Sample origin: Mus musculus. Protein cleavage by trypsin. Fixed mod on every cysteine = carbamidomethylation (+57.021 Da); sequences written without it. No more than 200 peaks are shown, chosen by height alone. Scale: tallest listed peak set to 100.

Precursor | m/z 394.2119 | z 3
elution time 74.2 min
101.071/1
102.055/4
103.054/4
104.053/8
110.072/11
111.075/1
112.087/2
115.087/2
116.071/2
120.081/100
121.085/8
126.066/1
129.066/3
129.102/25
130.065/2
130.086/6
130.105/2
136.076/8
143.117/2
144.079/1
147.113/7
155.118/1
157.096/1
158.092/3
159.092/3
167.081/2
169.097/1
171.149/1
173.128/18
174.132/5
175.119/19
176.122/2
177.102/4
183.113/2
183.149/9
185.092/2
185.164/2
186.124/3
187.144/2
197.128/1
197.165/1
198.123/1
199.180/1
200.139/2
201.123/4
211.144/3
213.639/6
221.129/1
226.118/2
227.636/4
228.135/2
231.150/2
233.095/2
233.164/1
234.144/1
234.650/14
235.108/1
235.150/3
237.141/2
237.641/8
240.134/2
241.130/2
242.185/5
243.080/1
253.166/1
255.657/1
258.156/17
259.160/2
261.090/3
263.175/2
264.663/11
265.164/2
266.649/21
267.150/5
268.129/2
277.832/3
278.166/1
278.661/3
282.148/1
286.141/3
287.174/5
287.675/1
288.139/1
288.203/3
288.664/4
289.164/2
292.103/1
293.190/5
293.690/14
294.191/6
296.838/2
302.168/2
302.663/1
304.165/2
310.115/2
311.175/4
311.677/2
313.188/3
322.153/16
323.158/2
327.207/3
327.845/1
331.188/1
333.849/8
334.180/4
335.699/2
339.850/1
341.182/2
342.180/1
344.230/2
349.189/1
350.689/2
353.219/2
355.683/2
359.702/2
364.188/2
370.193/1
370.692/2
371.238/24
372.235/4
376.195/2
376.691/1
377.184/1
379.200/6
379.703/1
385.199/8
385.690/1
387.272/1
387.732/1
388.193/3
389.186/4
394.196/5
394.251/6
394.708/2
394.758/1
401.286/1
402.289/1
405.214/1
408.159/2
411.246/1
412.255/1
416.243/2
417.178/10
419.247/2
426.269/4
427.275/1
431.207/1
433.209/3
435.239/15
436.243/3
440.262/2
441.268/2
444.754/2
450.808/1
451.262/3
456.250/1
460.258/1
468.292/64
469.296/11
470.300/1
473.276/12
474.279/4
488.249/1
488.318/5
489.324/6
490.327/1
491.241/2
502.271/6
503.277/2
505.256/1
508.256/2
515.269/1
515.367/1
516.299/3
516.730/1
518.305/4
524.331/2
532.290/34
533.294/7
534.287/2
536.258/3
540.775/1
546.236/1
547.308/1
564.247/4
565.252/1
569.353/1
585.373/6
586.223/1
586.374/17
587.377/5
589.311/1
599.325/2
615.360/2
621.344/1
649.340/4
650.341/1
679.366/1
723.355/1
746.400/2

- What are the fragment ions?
  175.119 (y1), 322.153 (y2), 435.239 (y3), 532.290 (y4), 266.649 (y4++), 679.366 (y5), 242.185 (b2), 502.271 (b4), 649.340 (b5), 746.400 (b6), 158.092 (y1-NH3), 258.156 (y2-CH4SO), 371.238 (y3-CH4SO), 468.292 (y4-CH4SO), 515.269 (y4-NH3), 234.650 (y4-CH4SO++), 615.360 (y5-CH4SO), 353.219 (b3-H2O), 621.344 (a5), 389.186 (KEM internal), 408.159 (EMF internal), 102.055 (Imm-E), 104.053 (Imm-M), 112.087 (Imm-R-NH3), 120.081 (Imm-F), 121.085 (Imm-F isotope), 176.122 (y1 isotope), 235.150 (y4-CH4SO++ isotope), 259.160 (y2-CH4SO isotope), 267.150 (y4++ isotope), 323.158 (y2 isotope), 436.243 (y3 isotope), 469.296 (y4-CH4SO isotope), 470.300 (y4-CH4SO 2nd isotope), 503.277 (b4 isotope), 533.294 (y4 isotope), 650.341 (b5 isotope)

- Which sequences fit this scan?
  LKEMFPIM(+15.99)R (99%)

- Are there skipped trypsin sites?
  Count: 1. Location: after K2.

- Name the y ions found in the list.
  y1, y2, y3, y4 and y5.

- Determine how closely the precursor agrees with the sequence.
  -0.5 ppm, based on a calculated m/z of 394.2121.